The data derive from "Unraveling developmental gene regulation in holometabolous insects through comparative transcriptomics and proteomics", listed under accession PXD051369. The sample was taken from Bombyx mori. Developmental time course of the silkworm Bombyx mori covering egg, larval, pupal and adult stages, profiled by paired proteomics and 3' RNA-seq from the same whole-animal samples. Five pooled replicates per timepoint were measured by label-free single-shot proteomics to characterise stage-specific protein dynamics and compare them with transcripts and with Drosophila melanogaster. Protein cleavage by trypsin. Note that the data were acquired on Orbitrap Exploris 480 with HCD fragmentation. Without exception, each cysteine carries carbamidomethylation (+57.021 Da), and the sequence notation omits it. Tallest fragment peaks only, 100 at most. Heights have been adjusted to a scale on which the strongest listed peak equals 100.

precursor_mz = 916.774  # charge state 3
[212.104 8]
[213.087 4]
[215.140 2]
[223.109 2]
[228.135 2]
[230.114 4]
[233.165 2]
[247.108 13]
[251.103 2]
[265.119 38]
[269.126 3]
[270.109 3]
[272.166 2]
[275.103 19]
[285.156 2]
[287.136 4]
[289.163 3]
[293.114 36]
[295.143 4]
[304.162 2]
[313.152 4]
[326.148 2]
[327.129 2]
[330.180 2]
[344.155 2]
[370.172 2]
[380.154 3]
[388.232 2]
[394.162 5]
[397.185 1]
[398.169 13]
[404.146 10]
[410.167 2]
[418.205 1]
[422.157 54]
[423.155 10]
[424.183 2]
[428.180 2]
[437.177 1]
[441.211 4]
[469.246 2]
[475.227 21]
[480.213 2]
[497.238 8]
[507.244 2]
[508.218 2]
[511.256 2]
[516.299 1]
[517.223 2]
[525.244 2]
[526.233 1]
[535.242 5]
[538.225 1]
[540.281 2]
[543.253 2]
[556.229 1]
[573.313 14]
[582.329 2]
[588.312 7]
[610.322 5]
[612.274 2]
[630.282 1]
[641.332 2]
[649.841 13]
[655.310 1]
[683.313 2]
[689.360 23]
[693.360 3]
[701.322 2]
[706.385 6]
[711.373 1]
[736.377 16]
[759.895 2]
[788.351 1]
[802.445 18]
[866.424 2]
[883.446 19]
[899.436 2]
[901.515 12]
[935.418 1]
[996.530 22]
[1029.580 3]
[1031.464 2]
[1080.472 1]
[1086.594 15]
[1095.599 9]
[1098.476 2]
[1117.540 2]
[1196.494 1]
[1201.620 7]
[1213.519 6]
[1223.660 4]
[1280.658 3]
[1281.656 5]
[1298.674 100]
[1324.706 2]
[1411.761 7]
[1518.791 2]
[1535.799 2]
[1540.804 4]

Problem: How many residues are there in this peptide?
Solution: 25 residues long.

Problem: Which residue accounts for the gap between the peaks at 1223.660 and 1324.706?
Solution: A difference of 101.046 is observed; it matches threonine (T), residue mass 101.048.

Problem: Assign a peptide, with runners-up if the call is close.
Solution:
- GQGTQASASFYDPNTQVLFYGQVNR	0.90
- GQTGQASASFYDPNTQVLFYGQVNR	0.05
The order of two neighbouring residues is in doubt.

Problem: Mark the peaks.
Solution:
y2	289.163
b4-18	326.148
b4-17	327.129
b4	344.155
y3	388.232
b6-18	525.244
b6-17	526.233
b6	543.253
y5	573.313
b7-18	612.274
b7	630.282
b8-18	683.313
b8	701.322
y12-17^2+	711.373
y6	736.377
y13-17^2+	759.895
b9	788.351
y7-17	866.424
y7	883.446
b10	935.418
y8	996.530
b11-18	1080.472
y9	1095.599
b12-17	1196.494
b12	1213.519
y10	1223.660
y11	1324.706
y13-17	1518.791
y13	1535.799

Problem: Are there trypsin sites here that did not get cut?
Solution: Zero.

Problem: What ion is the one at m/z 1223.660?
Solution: m/z: 1223.660 | Ion: y10 | Description: the last 10 residues (QVLFYGQVNR), charge 1+

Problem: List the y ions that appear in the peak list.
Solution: y2, y3, y5, y6, y7, y8, y9, y10, y11 and y13.

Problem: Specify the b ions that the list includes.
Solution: b4, b6, b7, b8, b9, b10 and b12.